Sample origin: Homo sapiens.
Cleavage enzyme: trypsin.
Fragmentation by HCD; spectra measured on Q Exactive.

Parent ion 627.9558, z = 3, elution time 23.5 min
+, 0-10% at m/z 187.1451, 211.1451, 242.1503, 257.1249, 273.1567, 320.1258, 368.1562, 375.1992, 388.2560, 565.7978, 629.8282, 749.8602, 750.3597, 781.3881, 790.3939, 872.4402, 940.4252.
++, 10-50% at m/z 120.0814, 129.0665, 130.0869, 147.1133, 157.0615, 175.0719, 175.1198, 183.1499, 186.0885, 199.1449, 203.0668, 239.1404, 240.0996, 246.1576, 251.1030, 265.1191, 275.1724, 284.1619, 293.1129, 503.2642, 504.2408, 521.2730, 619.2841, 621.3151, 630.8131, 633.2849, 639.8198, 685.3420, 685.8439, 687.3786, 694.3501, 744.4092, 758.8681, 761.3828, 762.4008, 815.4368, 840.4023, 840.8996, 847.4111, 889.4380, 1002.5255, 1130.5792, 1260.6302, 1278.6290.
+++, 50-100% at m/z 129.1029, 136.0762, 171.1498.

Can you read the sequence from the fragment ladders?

Given a precursor m/z of 627.9558 and a charge of 3+, the neutral mass equals 1880.846 Da.

y series (read from the C-terminus; start 19.018, water plus a proton):
y1 175.1198: +156.1020 = R
y2 246.1576: +71.0378 = A
y3 375.1992: +129.0416 = E
y4 504.2408: +129.0416 = E
y5 633.2849: +129.0441 = E
y6 761.3828: +128.0979 = K
y7 889.4380: +128.0552 = Q
y8 1002.5255: +113.0875 = L/I
y9 1130.5792: +128.0537 = Q
Remainder from the last y ion to MH+: 751.27 = an unassigned stretch

Result: {751.27}QLQKEEEAR, incomplete where a mass is shown. Mass does not tell L from I, so L stands for either.

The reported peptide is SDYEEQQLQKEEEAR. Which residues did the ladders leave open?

The gap of 751.27 is SDYEEQ, calculated 751.266.
Whole peptide: calculated 1880.839 Da, measured 1880.846.

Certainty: 99%
Fragment assignments: 136.0762 is imm. Y; 175.0719 is a(2)+; 175.1198 is y(1)+; 203.0668 is b(2)+; 242.1503 is int QL; 246.1576 is y(2)+; 257.1249 is int QQ; 265.1191 is int YE-CO; 293.1129 is int YE; 375.1992 is y(3)+; 504.2408 is y(4)+; 565.7978 is y(9)++; 621.3151 is y(10)-NH3++; 629.8282 is y(10)++; 633.2849 is y(5)+; 685.3420 is y(11)-H2O++; 685.8439 is y(11)-NH3++; 694.3501 is y(11)++; 749.8602 is y(12)-H2O++; 750.3597 is y(12)-NH3++; 758.8681 is y(12)++; 761.3828 is y(6)+; 840.4023 is y(13)++; 840.8996 is y(13)++ 13C; 889.4380 is y(7)+; 1002.5255 is y(8)+; 1130.5792 is y(9)+